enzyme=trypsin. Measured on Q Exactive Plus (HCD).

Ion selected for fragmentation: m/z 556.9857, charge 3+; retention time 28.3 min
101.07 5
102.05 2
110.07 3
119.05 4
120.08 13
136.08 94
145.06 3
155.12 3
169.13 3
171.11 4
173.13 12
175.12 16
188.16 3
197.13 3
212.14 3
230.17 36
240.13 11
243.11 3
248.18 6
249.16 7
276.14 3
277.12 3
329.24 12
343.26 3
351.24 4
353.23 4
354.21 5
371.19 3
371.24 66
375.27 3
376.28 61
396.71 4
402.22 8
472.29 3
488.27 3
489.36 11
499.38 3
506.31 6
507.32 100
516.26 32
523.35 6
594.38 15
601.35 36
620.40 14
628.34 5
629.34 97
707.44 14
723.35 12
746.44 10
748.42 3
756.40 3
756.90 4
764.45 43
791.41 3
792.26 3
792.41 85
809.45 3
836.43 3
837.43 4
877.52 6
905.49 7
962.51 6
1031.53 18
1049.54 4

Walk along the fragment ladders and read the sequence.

Precursor: m/z 556.9857; charge: 3+; neutral mass: 1667.935 Da.

y ladder (C-terminus first), start = water + proton (19.018):
y1 376.28: +357.26 = K(+229.16)
y2 507.32: +131.04 = M
y3 620.40: +113.08 = L/I
y4 707.44: +87.04 = S
y5 764.45: +57.01 = G
y6 877.52: +113.07 = L/I
From the last y ion to the intact peptide (MH+): 791.42 = a gap, not read here

b ladder from the N-terminus, baseline proton = 1.007:
b2 402.22: +401.21 = a gap that could be D + G, after taking off the terminal +229.16
b 516.26: +114.04 = tentatively N, or G + G
b 629.34: +113.08 = L/I
b 792.41: +163.07 = Y
b 905.49: +113.08 = L/I
b 962.51: +57.02 = G
b 1049.54: +87.03 = S
Last b -> MH+ - H2O (whole peptide): 601.39 = a gap, not read here

Result: [gap 401.21][gap 114.04]LYLGSLMK(+229.16), incomplete where a mass is shown. Leu and Ile weigh the same, so both are written L.

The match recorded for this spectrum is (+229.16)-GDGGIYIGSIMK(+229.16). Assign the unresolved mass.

401.21: (+229.16)-GD, 401.211 by calculation
114.04: GG, 114.043 by calculation
The whole peptide comes to 1667.932 Da, against 1667.935 measured.

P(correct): 99%
Labelled peaks: 507.32 -> y2, 629.34 -> b5, 136.08 -> Y immonium, 792.41 -> b6, 376.28 -> y1, 764.45 -> y5, 230.17 -> cleaved tag, 601.35 -> a5, 516.26 -> b4, 1031.53 -> b9-18, 707.44 -> y4, 620.40 -> y3, 746.44 -> y5-18, 402.22 -> b2, 905.49 -> b7, 877.52 -> y6, 962.51 -> b8, 354.21 -> y4^2, 1049.54 -> b9, 171.11 -> internal GI, 488.27 -> a4, 145.06 -> internal GS